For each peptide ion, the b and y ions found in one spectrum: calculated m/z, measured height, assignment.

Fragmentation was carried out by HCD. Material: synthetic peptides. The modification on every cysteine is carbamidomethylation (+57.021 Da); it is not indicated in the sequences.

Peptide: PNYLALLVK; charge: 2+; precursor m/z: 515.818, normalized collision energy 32
147.113 35 y1
212.103 100 b2
246.181 25 y2
359.265 24 y3
375.166 32 b3
472.349 23 y4
488.250 16 b4
543.386 53 y5
559.287 25 b5
656.471 35 y6
672.372 35 b6
785.456 16 b7
819.534 65 y7
933.577 87 y8

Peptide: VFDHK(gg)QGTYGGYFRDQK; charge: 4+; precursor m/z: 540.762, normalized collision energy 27
147.113 10 y1
247.144 7 b2
275.171 22 y2
371.188 2 b5²⁺
428.719 2 y6²⁺
435.217 8 b6²⁺
457.230 4 y7²⁺
463.728 3 b7²⁺
485.741 18 y8²⁺
514.251 6 b8²⁺
554.606 4 y13³⁺
567.272 21 y9²⁺
595.783 4 b9²⁺
600.292 16 y14³⁺
617.796 11 y10²⁺
624.294 6 b10²⁺
629.292 8 b15³⁺
638.634 70 y15³⁺
646.307 37 y11²⁺
687.657 100 y16³⁺
693.368 5 y5
710.336 11 y12²⁺
831.405 8 y13²⁺
869.426 3 b6
913.453 3 y7
926.448 3 b7
970.474 9 y8

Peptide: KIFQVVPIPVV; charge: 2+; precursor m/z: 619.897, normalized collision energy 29
118.086 2 y1
217.155 3 y2
314.207 80 y3
358.229 5 b6²⁺
406.755 18 b7²⁺
463.297 4 b8²⁺
511.823 13 b9²⁺
524.344 5 y5
616.382 9 b5
623.413 3 y6
715.450 28 b6
812.503 5 b7
925.587 100 b8
1121.708 3 b10

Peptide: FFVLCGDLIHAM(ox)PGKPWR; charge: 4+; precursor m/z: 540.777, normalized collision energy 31
175.119 7 y1
229.629 3 y3²⁺
295.144 82 b2
365.855 3 y9³⁺
370.714 6 y6²⁺
394.213 15 b3
441.245 3 y11³⁺
444.231 2 y7²⁺
458.251 32 y3
479.750 6 y8²⁺
498.594 5 y13³⁺
548.279 41 y9²⁺
551.938 48 y14³⁺
568.286 3 b15³⁺
586.346 4 y4
589.633 22 y15³⁺
604.821 15 y10²⁺
643.367 3 y5
661.364 13 y11²⁺
718.877 11 y12²⁺
740.420 35 y6
747.388 79 y13²⁺
827.403 100 y14²⁺
839.376 2 b7
883.945 23 y15²⁺
887.456 7 y7
958.493 12 y8
1095.552 11 y9
1208.636 2 y10

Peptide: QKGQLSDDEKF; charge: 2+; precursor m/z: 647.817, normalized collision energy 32
166.086 19 y1
257.161 5 b2
294.181 56 y2
314.182 19 b3
423.224 31 y3
442.241 7 b4
555.325 5 b5
565.278 25 b10²⁺
583.788 11 y10²⁺
653.278 16 y5
740.310 59 y6
853.394 28 y7
872.411 8 b8
981.452 7 y8
1001.453 20 b9
1038.474 100 y9
1166.569 5 y10

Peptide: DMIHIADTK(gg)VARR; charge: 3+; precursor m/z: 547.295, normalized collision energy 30
175.119 5 y1
247.075 18 b2
360.159 2 b3
422.759 22 y6²⁺
480.273 2 y7²⁺
497.218 10 b4
515.791 35 y8²⁺
572.333 64 y9²⁺
610.302 3 b5
640.863 100 y10²⁺
697.405 29 y11²⁺
733.383 2 b12²⁺
796.366 3 b7
844.511 1 y6

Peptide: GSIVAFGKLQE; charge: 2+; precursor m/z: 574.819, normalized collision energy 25
145.061 2 b2
148.060 24 y1
258.145 66 b3
276.119 11 y2
357.213 51 b4
361.198 2 y6²⁺
389.203 5 y3
428.250 29 b5
437.263 2 b9²⁺
501.293 4 b10²⁺
502.792 3 y9²⁺
517.298 14 y4
574.320 98 y5
575.319 26 b6
632.340 1 b7
721.388 79 y6
760.435 2 b8
792.425 100 y7
873.519 12 b9
891.493 35 y8
1001.578 9 b10

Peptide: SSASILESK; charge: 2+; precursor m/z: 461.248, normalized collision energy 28
147.113 4 y1
175.071 40 b2
234.145 29 y2
246.108 6 b3
295.181 2 y5²⁺
333.140 5 b4
338.697 1 y6²⁺
363.187 16 y3
374.216 2 y7²⁺
417.732 2 y8²⁺
446.225 1 b5
476.271 40 y4
589.356 29 y5
676.388 86 y6
747.425 100 y7
834.457 15 y8

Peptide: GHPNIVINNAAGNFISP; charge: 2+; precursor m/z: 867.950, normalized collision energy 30
116.071 40 y1
195.088 41 b2
203.103 94 y2
316.187 4 y3
406.183 7 b4
480.257 16 b9²⁺
515.775 35 b10²⁺
519.267 29 b5
551.294 16 b11²⁺
577.298 2 y5
579.804 9 b12²⁺
618.336 35 b6
636.826 26 b13²⁺
705.357 3 y7
710.360 100 b14²⁺
731.420 33 b7
766.902 2 b15²⁺
810.418 5 b16²⁺
845.463 12 b8
959.506 14 b9
1030.543 27 b10
1101.580 25 b11
1158.601 13 b12
1272.644 26 b13
1419.713 22 b14
1532.797 20 b15

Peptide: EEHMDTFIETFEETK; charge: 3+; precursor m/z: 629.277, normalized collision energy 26
147.113 6 y1
248.160 14 y2
259.092 1 b2
327.161 5 y5²⁺
377.203 9 y3
377.685 8 y6²⁺
396.151 4 b3
442.206 1 y7²⁺
445.671 10 b7²⁺
498.748 11 y8²⁺
502.213 6 b8²⁺
506.246 24 y4
527.192 3 b4
566.734 5 b9²⁺
617.258 7 b10²⁺
642.219 5 b5
653.314 38 y5
743.266 29 b6
754.362 79 y6
883.404 100 y7
890.335 95 b7
996.488 24 y8
1003.419 26 b8
1132.462 9 b9

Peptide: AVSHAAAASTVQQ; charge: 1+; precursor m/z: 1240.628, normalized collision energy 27
275.135 4 y2
395.204 12 b4
466.241 36 b5
537.278 51 b6
608.315 79 b7
633.320 3 y6
679.352 100 b8
704.357 5 y7
766.384 40 b9
775.394 12 y8
846.432 7 y9
867.432 23 b10
966.500 58 b11
983.490 17 y10
1070.522 20 y11
1094.559 83 b12

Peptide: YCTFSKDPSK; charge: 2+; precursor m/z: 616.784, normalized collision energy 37
147.113 19 y1
234.145 27 y2
324.101 22 b2
331.198 100 y3
425.149 7 b3
446.225 19 y4
455.237 1 y8²⁺
535.253 7 y9²⁺
574.320 7 y5
661.352 19 y6
808.420 18 y7
902.371 8 b7
909.468 27 y8
1069.498 5 y9